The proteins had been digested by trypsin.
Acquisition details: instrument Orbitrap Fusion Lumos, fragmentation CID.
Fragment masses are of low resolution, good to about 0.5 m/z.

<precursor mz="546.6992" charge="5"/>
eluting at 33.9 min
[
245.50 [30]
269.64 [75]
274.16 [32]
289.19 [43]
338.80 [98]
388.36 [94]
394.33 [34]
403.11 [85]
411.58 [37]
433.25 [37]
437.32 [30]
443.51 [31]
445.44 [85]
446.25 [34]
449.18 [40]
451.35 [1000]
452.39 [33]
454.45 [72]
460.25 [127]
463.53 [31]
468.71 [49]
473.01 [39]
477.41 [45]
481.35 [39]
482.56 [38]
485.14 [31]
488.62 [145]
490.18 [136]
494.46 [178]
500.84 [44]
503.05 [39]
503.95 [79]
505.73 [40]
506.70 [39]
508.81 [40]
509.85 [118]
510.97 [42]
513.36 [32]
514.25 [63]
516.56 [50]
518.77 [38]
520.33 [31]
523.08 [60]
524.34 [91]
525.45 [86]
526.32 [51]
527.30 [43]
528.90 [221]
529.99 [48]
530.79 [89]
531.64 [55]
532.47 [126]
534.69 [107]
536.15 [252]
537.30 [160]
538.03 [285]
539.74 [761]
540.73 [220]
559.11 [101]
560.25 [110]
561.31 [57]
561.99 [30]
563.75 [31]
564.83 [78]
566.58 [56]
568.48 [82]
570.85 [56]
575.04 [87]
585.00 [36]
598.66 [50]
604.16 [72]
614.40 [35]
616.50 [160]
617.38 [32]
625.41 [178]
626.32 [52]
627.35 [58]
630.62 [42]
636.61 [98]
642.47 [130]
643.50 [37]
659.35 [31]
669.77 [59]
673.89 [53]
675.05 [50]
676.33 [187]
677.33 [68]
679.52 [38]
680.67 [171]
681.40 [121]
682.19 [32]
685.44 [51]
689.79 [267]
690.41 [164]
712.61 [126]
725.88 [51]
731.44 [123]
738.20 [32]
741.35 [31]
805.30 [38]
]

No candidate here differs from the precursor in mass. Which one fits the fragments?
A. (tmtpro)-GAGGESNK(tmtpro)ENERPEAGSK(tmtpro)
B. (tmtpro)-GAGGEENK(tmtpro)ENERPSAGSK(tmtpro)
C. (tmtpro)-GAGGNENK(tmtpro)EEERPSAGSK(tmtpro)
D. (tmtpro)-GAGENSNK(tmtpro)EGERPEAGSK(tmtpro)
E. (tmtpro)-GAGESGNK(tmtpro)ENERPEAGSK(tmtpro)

Selected: B, (tmtpro)-GAGGEENK(tmtpro)ENERPSAGSK(tmtpro).

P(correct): 99%
Explained peaks: 451.35 = y1, 452.39 = y1 13C, 490.18 = b3, 568.48 = y8^2, 625.41 = y9^2, 676.33 = b5, 677.33 = b5 13C, 689.79 = y10^2, 805.30 = b6